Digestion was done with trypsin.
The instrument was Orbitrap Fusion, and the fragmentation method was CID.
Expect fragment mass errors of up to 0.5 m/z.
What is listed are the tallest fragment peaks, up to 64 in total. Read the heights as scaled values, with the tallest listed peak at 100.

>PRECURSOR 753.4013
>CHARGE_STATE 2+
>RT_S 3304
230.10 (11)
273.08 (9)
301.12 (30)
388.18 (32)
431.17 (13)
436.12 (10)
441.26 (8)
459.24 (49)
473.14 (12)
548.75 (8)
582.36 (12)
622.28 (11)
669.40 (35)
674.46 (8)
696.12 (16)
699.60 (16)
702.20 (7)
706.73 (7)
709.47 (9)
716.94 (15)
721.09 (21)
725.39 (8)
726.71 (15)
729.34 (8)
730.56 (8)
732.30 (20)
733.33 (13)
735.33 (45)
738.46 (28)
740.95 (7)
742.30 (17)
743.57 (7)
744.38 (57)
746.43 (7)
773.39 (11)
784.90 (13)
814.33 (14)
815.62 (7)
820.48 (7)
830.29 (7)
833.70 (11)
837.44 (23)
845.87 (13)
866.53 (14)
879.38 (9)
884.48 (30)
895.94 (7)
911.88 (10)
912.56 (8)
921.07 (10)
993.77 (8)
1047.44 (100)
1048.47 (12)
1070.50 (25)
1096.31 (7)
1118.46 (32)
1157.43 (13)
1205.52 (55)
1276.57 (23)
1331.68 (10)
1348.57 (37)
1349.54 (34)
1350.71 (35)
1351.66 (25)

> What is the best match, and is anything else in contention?
* (tmt)-ASAPISQWSSSR (prob. 99%)

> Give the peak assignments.
1047.44	y9
744.38	prec-H2O 2+
1205.52	y11
459.24	b3
669.40	b5
1118.46	y10
388.18	b2
884.48	b7
301.12	b1
738.46	b6-H2O
1070.50	b8
837.44	y7
732.30	y6-H2O
866.53	b7-H2O
431.17	a3
1157.43	b9
1048.47	y9 13C
622.28	y5
1331.68	b11
436.12	y4
273.08	a1
441.26	b3-H2O

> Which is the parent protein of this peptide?
Myc target protein 1 (MYCT1, Q8N699), residues 99 to 110.

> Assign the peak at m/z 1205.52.
m/z 1205.52 is labelled y11, which refers to the last 11 residues (SAPISQWSSSR), charge 1+.

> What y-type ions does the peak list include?
y4, y5, y7, y9, y10 and y11.

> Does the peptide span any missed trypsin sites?
No.